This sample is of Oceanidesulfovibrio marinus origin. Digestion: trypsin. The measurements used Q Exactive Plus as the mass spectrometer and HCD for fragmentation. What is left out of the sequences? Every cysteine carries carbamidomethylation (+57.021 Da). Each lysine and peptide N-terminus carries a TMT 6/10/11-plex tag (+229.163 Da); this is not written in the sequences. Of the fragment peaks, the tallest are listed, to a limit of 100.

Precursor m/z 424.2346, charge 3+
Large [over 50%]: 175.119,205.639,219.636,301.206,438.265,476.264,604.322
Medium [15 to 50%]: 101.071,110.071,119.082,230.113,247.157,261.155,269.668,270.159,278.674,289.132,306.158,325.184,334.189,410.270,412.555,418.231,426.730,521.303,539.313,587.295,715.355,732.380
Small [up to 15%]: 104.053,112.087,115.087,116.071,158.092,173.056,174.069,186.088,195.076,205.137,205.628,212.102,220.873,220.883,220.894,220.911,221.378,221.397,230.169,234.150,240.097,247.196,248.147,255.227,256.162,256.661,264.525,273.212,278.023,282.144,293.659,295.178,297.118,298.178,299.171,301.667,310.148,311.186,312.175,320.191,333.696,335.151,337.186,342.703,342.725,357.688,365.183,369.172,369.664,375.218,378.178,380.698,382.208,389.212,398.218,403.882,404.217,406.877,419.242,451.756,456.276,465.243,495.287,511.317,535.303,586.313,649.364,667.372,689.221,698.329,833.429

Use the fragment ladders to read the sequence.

Converting the precursor at m/z 424.2346 (3+) to neutral mass gives 1269.682 Da.

y series | from C-terminus | start H2O + H+ (19.018):
y1 175.119: +156.101 = R
y2 306.158: +131.039 = M
y3 419.242: +113.084 = L/I
y4 476.264: +57.022 = G
y5 604.322: +128.058 = Q
y6 732.380: +128.058 = Q
y7 833.429: +101.049 = T
From the end of the y ladder to the whole peptide (MH+): 437.26 = a gap (could be A + H, after taking off the terminal +229.16, in either order)

The b ladder begins at 1.007 (a proton) and is read from the N-terminus:
b1 301.206: +300.199 = A with the terminal +229.16
b2 438.265: +137.059 = H
b3 539.313: +101.048 = T
b4 667.372: +128.059 = Q

The peptide in the match is AHTQQGLMR, at 1269.681 Da by calculation. Caveat: nothing in these steps tells L from I.

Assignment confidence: very strong, 99%
Peak annotations:
m/z 101.07: imm Q
m/z 104.05: imm M
m/z 110.07: imm H
m/z 112.09: imm R-NH3
m/z 158.09: y1-NH3+
m/z 175.12: y1+
m/z 186.09: QG internal
m/z 212.10: TQ-H2O internal
m/z 219.64: b2++
m/z 230.11: TQ internal
m/z 230.17: intact tag
m/z 261.16: b3-H2O++
m/z 270.16: b3++
m/z 273.21: a1+
m/z 289.13: y2-NH3+
m/z 299.17: QGL internal
m/z 301.21: b1+
m/z 306.16: y2+
m/z 325.18: b4-H2O++
m/z 334.19: b4++
m/z 389.21: b5-H2O++
m/z 398.22: b5++
m/z 410.27: a2+
m/z 418.23: prec-H2O+++
m/z 419.24: y3+
m/z 426.73: b6++
m/z 438.27: b2+
m/z 476.26: y4+
m/z 511.32: a3+
m/z 521.30: b3-H2O+
m/z 539.31: b3+
m/z 587.30: y5-NH3+
m/z 604.32: y5+
m/z 649.36: b4-H2O+
m/z 667.37: b4+
m/z 715.36: y6-NH3+
m/z 732.38: y6+
m/z 833.43: y7+